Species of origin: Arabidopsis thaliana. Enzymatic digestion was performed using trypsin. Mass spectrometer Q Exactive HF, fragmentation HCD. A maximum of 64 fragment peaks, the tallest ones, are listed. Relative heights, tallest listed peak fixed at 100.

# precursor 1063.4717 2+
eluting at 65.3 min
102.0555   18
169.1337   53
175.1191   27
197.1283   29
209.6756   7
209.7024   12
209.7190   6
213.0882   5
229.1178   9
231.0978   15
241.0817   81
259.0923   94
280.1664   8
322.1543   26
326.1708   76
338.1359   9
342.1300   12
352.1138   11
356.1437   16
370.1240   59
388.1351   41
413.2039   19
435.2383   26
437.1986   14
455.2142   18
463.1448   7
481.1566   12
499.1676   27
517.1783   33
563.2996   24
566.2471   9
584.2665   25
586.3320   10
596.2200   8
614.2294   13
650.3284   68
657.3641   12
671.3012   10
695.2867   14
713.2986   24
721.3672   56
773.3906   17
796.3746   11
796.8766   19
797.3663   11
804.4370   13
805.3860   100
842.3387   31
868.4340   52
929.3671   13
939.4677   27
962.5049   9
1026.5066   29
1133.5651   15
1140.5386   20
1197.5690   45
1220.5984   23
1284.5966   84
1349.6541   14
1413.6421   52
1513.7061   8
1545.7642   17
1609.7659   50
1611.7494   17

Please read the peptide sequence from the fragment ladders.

The 2+ precursor at m/z 1063.4717 corresponds to a neutral mass of 2124.929 Da.

From a start of water plus a proton (19.018), the y ions read from the C-terminal end:
y1 175.1191: +156.1013 = R
y2 322.1543: +147.0352 = M(+15.99)
y3 435.2383: +113.0840 = L/I
y4 563.2996: +128.0613 = Q
y5 650.3284: +87.0288 = S
y6 721.3672: +71.0388 = A
y7 868.4340: +147.0668 = F
y8 939.4677: +71.0337 = A
y9 1026.5066: +87.0389 = S
y10 1140.5386: +114.0320 = N
y11 1197.5690: +57.0304 = G
y12 1284.5966: +87.0276 = S
y13 1413.6421: +129.0455 = E
y15 1609.7659: +196.1238 = a gap consistent with P + V
Whole peptide (MH+) minus the last y ion: 516.17 = a gap that this step does not resolve

b ladder as read from the N-terminus, with a proton (1.007) as the base:
b2 259.0923: +258.0850 = a mass that would fit E + E
b3 388.1351: +129.0428 = E
b4 517.1783: +129.0432 = E
b5 614.2294: +97.0511 = P
b6 713.2986: +99.0692 = V
b7 842.3387: +129.0401 = E
b8 929.3671: +87.0284 = S

These singly charged ions give only part of the sequence: <258.0850>EEPVESGNSAFASQLM(+15.99)R. Each L may be isoleucine.

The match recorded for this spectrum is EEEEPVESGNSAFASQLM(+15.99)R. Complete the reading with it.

Gap 258.0850 -> EE (258.085)
Total: 2124.927 Da calculated, 2124.929 Da from the precursor.

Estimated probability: 99%
Matched peaks:
* 805.3860 = y(15)^2
* 259.0923 = b(2)
* 1284.5966 = y(12)
* 241.0817 = b(2)-H2O
* 326.1708 = internal-EPV
* 650.3284 = y(5)
* 370.1240 = b(3)-H2O
* 721.3672 = y(6)
* 169.1337 = internal-PV-CO
* 1413.6421 = y(13)
* 868.4340 = y(7)
* 1609.7659 = y(15)
* 1197.5690 = y(11)
* 388.1351 = b(3)
* 517.1783 = b(4)
* 842.3387 = b(7)
* 1026.5066 = y(9)
* 197.1283 = internal-PV
* 175.1191 = y(1)
* 499.1676 = b(4)-H2O
* 939.4677 = y(8)
* 322.1543 = y(2)
* 435.2383 = y(3)
* 584.2665 = internal-PVESGN
* 563.2996 = y(4)
* 713.2986 = b(6)
* 1220.5984 = y(12)-CH4SO
* 1140.5386 = y(10)
* 413.2039 = internal-PVES
* 796.8766 = y(15)-NH3^2
* 455.2142 = internal-EEPV
* 102.0555 = a(1)
* 773.3906 = y(15)-CH4SO^2
* 1545.7642 = y(15)-CH4SO
* 356.1437 = internal-EEP
* 231.0978 = a(2)
* 1133.5651 = y(11)-CH4SO
* 695.2867 = b(6)-H2O
* 929.3671 = b(8)
* 614.2294 = b(5)
* 804.4370 = y(7)-CH4SO
* 657.3641 = y(6)-CH4SO
* 796.3746 = y(15)-H2O^2
* 586.3320 = y(5)-CH4SO
* 229.1178 = internal-VE
* 338.1359 = internal-EEP-H2O
* 962.5049 = y(9)-CH4SO
* 596.2200 = b(5)-H2O